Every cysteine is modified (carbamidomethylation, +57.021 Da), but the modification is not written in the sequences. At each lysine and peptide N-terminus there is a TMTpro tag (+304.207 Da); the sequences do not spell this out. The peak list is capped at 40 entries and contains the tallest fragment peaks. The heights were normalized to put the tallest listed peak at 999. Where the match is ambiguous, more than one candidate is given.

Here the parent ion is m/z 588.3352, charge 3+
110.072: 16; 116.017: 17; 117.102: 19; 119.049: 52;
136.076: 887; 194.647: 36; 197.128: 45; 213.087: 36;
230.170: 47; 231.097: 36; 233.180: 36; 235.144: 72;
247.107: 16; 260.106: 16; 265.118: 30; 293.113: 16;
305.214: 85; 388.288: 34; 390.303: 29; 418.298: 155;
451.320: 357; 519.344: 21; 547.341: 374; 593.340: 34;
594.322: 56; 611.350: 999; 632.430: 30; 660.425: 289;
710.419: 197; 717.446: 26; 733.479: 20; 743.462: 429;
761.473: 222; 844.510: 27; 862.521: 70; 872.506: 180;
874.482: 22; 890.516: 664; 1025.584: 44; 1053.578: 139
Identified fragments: 451.320 = y1, 611.350 = y2, 710.419 = y3, 418.298 = b1, 547.341 = b2, 660.425 = b3, 761.473 = b4, 890.516 = b5, 1053.578 = b6, 593.340 = y2-H2O, 594.322 = y2-NH3, 743.462 = b4-H2O, 872.506 = b5-H2O, 390.303 = a1, 519.344 = a2, 632.430 = a3, 733.479 = a4, 862.521 = a5, 1025.584 = a6, 213.087 = int(TE-H2O), 231.097 = int(TE), 260.106 = int(VC), 265.118 = int(EY-CO), 293.113 = int(EY), 136.076 = immonium Y, 305.214 = intact tag
Assignment: LELTEYVCK
Chance of being right: 0.99
Mods: only the fixed ones
Formula: C67[13C]14H133N13[15N]4O23S
Calculated monoisotopic mass: 1761.9832 Da
Error: +0.3 ppm
Backbone bonds with an ion: 8 of 8
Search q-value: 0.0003
Protein: Serum albumin-like (LOC103061417, A0A9F2RDU7)
Residues: 1-9
Observed mass: 1761.984 Da
Residues whose order the peaks leave open: none

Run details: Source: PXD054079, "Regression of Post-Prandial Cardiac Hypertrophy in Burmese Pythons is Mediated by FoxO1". Sample organism: Python bivittatus. The protease used was trypsin. What were the spectra measured on? Q Exactive HF-X. Note that fragments of known charge are reported as if singly charged.